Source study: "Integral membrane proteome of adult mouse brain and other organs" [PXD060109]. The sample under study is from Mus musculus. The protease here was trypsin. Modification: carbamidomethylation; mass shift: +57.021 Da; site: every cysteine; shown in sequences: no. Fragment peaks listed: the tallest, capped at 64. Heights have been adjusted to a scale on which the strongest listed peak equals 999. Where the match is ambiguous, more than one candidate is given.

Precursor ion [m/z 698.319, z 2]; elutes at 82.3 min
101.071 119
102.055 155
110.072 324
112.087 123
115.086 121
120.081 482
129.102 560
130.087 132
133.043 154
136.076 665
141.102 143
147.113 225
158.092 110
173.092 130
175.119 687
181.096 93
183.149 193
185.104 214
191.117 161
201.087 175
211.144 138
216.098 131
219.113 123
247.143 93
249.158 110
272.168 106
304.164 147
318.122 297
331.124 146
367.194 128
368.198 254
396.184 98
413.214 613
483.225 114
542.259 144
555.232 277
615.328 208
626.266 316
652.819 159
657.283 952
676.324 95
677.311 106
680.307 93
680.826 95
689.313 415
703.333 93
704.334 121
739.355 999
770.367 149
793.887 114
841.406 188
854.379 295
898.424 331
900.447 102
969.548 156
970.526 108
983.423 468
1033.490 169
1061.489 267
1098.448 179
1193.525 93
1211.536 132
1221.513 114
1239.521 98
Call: [Formyl]-RLDEDLAGYCR (prob. 85%)
Modified residues: formylation on the N-terminus; Formula: C57H90N18O21S; Cleavages seen: 10 of 10; Protein's organism: Mus musculus; Order not fixed by the main ion series: none
Matched peaks: 102.06 imm. E, 112.09 imm. R-NH3, 133.04 imm. C(cam), 136.08 imm. Y, 158.09 y1-NH3, 175.12 y1, 185.10 b1, 318.12 y2-NH3, 396.18 b3-NH3, 413.21 b3, 542.26 b4, 555.23 y4, 626.27 y5, 657.28 b5, 689.31 precursor-H2O++, 739.36 y6, 770.37 b6, 841.41 b7, 854.38 y7, 898.42 b8, 983.42 y8, 1033.49 a9, 1061.49 b9, 1098.45 y9, 1193.53 y10-H2O, 1211.54 y10, 1221.51 b10